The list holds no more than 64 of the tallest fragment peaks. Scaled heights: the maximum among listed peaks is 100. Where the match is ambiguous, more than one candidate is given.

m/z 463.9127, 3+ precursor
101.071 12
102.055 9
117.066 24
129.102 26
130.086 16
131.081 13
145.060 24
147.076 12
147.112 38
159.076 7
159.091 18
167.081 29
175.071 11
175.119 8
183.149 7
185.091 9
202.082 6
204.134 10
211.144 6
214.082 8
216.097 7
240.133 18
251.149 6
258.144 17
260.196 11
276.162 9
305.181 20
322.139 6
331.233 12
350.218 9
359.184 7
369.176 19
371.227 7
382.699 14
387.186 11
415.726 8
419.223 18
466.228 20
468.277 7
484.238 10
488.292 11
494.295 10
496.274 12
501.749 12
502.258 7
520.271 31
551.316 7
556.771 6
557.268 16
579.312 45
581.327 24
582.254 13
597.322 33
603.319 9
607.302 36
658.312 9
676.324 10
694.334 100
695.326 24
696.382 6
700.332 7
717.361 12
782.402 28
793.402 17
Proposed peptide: EKEPLVSSTNTGK
Estimated confidence: near certain
Competing matches: none
Precursor mass error: +1.1 ppm
Intensity explained: 58%
Bonds covered: 11 of 12
From protein: Spectrin alpha chain, non-erythrocytic 1-like (LOC116308157, A0A6P8J9G7)
Location: 805-817
Measured neutral mass: 1388.716 Da
Residues whose order the peaks leave open: E1-K2
Peak assignments:
ion	m/z
y1	147.11
y2	204.13
y3	305.18
y4	419.22
y5	520.27
y6	607.30
y7	694.33
y8	793.40
b2	258.14
b3	387.19
b4	484.24
b5	597.32
y1-H2O	129.10
y1-NH3	130.09
y5-H2O	502.26
y7-H2O	676.32
b2-H2O	240.13
b3-H2O	369.18
b3-H2O++	185.09
b4-H2O	466.23
b5-H2O	579.31
a1	102.06
internal-TG-CO	131.08
internal-SS-CO	147.08
internal-TG	159.08
internal-SS	175.07
internal-PL-CO	183.15
internal-PL	211.14
internal-TN	216.10
internal-KEPL	468.28

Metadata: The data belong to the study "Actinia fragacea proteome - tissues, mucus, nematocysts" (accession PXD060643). The sample was prepared from Actinia fragacea. The digest was prepared with trypsin. Which instrument? Q Exactive HF.